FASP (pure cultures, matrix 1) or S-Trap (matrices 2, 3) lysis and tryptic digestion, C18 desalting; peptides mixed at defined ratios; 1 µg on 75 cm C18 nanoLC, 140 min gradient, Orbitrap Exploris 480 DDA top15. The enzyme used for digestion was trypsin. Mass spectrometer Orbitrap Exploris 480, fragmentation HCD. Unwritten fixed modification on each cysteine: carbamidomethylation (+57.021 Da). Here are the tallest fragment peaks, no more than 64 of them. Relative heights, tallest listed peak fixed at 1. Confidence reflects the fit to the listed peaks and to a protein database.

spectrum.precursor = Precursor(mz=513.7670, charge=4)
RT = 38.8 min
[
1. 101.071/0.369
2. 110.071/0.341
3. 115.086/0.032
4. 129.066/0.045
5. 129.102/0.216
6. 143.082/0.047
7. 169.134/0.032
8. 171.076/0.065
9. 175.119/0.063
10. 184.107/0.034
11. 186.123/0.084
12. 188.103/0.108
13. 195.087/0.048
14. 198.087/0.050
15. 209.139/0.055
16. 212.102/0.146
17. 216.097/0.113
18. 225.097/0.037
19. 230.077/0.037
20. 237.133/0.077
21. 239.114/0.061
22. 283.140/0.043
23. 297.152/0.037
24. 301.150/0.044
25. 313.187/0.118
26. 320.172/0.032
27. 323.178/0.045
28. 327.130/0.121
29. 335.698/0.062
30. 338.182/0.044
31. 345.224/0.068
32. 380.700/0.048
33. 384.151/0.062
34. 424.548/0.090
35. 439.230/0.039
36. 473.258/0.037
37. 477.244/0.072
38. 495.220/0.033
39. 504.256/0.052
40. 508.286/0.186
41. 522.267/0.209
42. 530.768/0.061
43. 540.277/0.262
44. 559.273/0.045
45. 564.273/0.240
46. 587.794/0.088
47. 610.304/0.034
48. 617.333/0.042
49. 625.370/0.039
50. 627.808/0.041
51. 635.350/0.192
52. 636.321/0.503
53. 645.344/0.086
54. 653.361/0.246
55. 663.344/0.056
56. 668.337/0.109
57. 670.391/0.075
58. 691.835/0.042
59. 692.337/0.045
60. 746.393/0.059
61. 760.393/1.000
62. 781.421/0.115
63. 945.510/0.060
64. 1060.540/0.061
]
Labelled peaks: 175.119 y1, 477.244 y4, 564.273 y5, 663.344 y6, 760.393 y7, 380.700 y7^2, 945.510 y9, 473.258 y9^2, 1060.540 y10, 530.768 y10^2, 587.794 y11^2, 636.321 y12^2, 424.548 y12^3, 338.182 b3, 439.230 b4, 540.277 b5, 653.361 b6, 781.421 b7, 627.808 y12-NH3^2, 691.835 y13-NH3^2, 320.172 b3-H2O, 522.267 b5-H2O, 635.350 b6-H2O, 625.370 a6, 184.107 internal-PN-CO, 186.123 internal-GK, 212.102 internal-PN, 225.097 internal-SH, 230.077 internal-ND, 239.114 internal-HT, 301.150 internal-DGK, 327.130 internal-PND, 384.151 internal-PNDG, 101.071 imm. Q, 110.071 imm. H, 692.337 y13-NH3^2 M+1
Peptide call: ISHTTLQPNDGKPVSSTNR (firm, 99%)
Modifications: none
Chemical formula: C85H142N28O31
Calculated monoisotopic mass: 2051.0396 Da
Mass error: -0.3 ppm
Bond coverage: 13 of 18
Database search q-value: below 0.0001
Measured neutral mass: 2051.039 Da
Order taken from the database: I1-H3, G11-K12, S16-N18
Looks chimeric with: NTVHVGHSTGGGEATHYVAR (4+), giving 216.097 b2, 345.224 y3, 508.286 y4, 645.344 y5, 746.393 y6